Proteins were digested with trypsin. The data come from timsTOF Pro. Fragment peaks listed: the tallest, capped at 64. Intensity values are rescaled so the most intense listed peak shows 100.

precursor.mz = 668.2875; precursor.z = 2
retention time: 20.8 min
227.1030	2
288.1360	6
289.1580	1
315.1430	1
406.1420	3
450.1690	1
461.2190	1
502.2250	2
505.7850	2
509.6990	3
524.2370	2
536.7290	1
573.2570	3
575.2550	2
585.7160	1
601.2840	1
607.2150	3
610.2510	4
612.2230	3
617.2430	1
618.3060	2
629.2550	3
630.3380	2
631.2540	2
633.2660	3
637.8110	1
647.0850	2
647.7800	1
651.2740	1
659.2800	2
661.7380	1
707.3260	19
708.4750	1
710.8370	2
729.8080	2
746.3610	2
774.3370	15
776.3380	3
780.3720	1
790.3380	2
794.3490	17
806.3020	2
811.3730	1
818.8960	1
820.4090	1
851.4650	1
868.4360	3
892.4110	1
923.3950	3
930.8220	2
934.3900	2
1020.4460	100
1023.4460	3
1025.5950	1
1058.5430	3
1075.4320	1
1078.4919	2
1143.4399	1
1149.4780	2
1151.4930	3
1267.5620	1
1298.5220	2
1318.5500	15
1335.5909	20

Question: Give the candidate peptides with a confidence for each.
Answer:
1. WEPESPPEHPM, 0.99

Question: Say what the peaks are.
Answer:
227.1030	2 internal-EP
288.1360	6 a2
289.1580	1 unassigned
315.1430	1 unassigned
406.1420	3 unassigned
450.1690	1 unassigned
461.2190	1 unassigned
502.2250	2 unassigned
505.7850	2 unassigned
509.6990	3 unassigned
524.2370	2 unassigned
536.7290	1 unassigned
573.2570	3 unassigned
575.2550	2 y10²⁺
585.7160	1 unassigned
601.2840	1 unassigned
607.2150	3 unassigned
610.2510	4 unassigned
612.2230	3 unassigned
617.2430	1 unassigned
618.3060	2 unassigned
629.2550	3 b5
630.3380	2 unassigned
631.2540	2 unassigned
633.2660	3 unassigned
637.8110	1 unassigned
647.0850	2 unassigned
647.7800	1 unassigned
651.2740	1 unassigned
659.2800	2 precursor-H2O²⁺
661.7380	1 unassigned
707.3260	19 y6
708.4750	1 unassigned
710.8370	2 unassigned
729.8080	2 unassigned
746.3610	2 unassigned
774.3370	15 unassigned
776.3380	3 y7-H2O
780.3720	1 unassigned
790.3380	2 unassigned
794.3490	17 y7
806.3020	2 unassigned
811.3730	1 unassigned
818.8960	1 unassigned
820.4090	1 unassigned
851.4650	1 unassigned
868.4360	3 unassigned
892.4110	1 unassigned
923.3950	3 y8
930.8220	2 unassigned
934.3900	2 b8-H2O
1020.4460	100 y9
1023.4460	3 unassigned
1025.5950	1 unassigned
1058.5430	3 unassigned
1075.4320	1 unassigned
1078.4919	2 unassigned
1143.4399	1 unassigned
1149.4780	2 y10
1151.4930	3 unassigned
1267.5620	1 unassigned
1298.5220	2 unassigned
1318.5500	15 unassigned
1335.5909	20 unassigned

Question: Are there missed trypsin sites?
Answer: Zero missed sites.

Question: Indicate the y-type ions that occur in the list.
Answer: y6, y7, y8, y9 and y10.